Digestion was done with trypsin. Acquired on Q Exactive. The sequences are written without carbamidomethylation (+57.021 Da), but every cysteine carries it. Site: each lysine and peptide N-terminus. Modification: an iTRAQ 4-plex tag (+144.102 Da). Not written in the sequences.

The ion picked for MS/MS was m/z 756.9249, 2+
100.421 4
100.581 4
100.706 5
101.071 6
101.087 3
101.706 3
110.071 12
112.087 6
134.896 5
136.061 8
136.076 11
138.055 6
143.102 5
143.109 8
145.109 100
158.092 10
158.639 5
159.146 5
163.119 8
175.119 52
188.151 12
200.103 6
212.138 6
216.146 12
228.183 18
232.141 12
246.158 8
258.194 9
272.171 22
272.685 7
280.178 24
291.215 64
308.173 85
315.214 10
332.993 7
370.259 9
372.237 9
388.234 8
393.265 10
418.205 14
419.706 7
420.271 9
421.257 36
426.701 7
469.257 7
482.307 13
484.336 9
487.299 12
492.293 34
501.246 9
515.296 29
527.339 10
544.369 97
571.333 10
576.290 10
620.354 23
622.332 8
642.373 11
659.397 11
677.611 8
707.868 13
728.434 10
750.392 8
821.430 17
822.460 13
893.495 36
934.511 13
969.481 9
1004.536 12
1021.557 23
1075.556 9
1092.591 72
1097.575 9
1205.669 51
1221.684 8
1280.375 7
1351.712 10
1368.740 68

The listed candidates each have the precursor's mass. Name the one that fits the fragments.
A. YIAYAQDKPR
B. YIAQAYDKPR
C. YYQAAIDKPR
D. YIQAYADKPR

The answer is B. b and y ions matched in the spectrum: 11 for A, 14 for B, 7 for C and 11 for D.

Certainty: 0.99
Interpreted peaks: 101.071 = Imm-Q; 112.087 = Imm-R-NH3; 136.076 = Imm-Y; 145.109 = tag ion; 158.092 = y_1-NH3; 175.119 = y_1; 200.103 = AQ internal; 272.171 = y_2; 280.178 = a_1; 308.173 = b_1; 370.259 = KP internal; 388.234 = DK internal; 393.265 = a_2; 421.257 = b_2; 492.293 = b_3; 527.339 = y_3-NH3; 544.369 = y_3; 620.354 = b_4; 622.332 = AYDK internal; 642.373 = y_4-NH3; 659.397 = y_4; 822.460 = y_5; 893.495 = y_6; 969.481 = b_7; 1004.536 = y_7-NH3; 1021.557 = y_7; 1075.556 = y_8-NH3; 1092.591 = y_8; 1205.669 = y_9